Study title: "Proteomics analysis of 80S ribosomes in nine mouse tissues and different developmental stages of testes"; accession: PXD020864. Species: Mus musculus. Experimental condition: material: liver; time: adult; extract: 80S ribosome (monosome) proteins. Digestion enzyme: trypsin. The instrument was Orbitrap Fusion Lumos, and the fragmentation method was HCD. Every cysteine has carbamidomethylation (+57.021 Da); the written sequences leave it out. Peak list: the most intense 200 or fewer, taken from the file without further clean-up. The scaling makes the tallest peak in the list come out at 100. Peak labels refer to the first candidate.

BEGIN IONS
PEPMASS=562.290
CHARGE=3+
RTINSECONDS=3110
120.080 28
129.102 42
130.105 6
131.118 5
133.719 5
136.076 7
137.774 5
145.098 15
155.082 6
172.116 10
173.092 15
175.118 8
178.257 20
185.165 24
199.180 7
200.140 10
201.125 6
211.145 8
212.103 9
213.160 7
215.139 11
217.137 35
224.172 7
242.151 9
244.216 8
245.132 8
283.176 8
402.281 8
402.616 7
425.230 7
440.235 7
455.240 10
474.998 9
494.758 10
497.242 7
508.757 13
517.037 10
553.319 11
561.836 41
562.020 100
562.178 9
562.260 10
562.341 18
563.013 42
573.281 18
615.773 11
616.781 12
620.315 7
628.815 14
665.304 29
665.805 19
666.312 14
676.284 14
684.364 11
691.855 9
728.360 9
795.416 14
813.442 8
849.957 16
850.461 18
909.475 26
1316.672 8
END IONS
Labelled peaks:
y_1 +R	175.118
y_3 +HQ	440.235
y_4 +L	553.319
y_5 +M	684.364
y_7 +PQ	909.475
y_7^2+	455.240
b_2 +TA	173.092
b_12^2+	691.855
b_2-18	155.082
a_2	145.098
Imm-F	120.080
Sequence: TALQQSFPQMLHQR (99%)
Mods: none
Elemental formula: C73H117N23O21S
Share of listed intensity explained: 16%
Backbone bonds with an ion: 7 of 13
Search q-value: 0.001
Protein match: DDB1- and CUL4-associated factor 11 (Dcaf11, Q91VU6)
Species: Mus musculus